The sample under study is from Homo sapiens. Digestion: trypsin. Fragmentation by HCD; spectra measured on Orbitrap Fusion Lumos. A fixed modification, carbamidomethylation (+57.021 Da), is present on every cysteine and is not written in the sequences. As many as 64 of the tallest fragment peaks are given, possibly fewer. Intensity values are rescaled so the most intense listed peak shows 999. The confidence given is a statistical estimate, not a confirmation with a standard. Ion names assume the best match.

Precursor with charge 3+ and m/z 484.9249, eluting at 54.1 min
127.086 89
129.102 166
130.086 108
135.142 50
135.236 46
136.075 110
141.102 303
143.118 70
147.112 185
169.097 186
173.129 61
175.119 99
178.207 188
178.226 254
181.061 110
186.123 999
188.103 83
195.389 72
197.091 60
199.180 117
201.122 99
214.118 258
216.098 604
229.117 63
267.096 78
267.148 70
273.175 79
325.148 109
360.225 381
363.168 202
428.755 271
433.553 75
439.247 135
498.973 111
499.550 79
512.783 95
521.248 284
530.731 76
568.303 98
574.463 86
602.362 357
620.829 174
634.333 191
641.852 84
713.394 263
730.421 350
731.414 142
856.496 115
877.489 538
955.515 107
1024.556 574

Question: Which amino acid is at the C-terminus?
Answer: Lysine, i.e. K.

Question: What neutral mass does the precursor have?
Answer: That works out to 1451.753 Da: (m/z − 1.00728) × 3.

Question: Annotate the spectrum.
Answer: y1 = 147.112; y4 = 360.225; y5 = 602.362; y6 = 730.421; y7 = 877.489; y7++ = 439.247; y8 = 1024.556; y8++ = 512.783; b2 = 214.118; y1-H2O = 129.102; y1-NH3 = 130.086; y6-NH3 = 713.394; y9-NH3++ = 568.303; b2-NH3 = 197.091; a2 = 186.123; internal SQ-CO = 188.103; internal SQ = 216.098; internal SQF = 363.168

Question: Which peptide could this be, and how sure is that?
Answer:
#1 NVSQFFQK(+114.04)GGVK, probability 0.99

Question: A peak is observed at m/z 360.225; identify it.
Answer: At m/z 360.225 the ion is y4, which denotes the last 4 residues (GGVK), charge 1+.

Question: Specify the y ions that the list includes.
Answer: y1, y4, y5, y6, y7 and y8.

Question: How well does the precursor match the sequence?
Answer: Theoretical m/z = 484.9246, thus error = +0.5 ppm.

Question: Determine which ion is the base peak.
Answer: The ion observed at m/z 186.123 is a2. It represents the first 2 residues (NV), charge 1+, minus CO.